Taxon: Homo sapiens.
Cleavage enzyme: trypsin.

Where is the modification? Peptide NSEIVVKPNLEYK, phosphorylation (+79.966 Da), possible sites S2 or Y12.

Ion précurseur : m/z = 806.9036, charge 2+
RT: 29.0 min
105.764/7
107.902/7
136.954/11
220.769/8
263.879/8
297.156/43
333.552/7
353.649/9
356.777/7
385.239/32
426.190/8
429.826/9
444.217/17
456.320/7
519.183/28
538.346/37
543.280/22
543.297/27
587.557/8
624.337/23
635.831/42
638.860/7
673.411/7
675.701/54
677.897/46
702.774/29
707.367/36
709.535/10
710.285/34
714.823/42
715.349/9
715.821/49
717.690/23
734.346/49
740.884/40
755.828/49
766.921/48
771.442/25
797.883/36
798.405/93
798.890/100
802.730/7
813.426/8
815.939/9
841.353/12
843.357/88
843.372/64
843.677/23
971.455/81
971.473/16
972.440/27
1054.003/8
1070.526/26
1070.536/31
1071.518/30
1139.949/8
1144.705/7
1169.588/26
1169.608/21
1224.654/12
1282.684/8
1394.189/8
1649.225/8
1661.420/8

ion(s): y3+ at 519.183, y6+ at 843.357 and y7+ at 971.455 | fits: Y12 | does not fit: S2. The modification resides on Y12; written in full, NSEIVVKPNLEY[Phospho]K.

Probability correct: 99%
Fragment annotation:
519.183: y3+
843.357: y6+
971.455: y7+
1070.526: y8+
1169.588: y9+
1282.684: y10+
444.217: b4+
543.280: b5+
740.884: y12-H2O++
624.337: b6-H2O+
797.883: parent-H2O++
798.405: parent-NH3++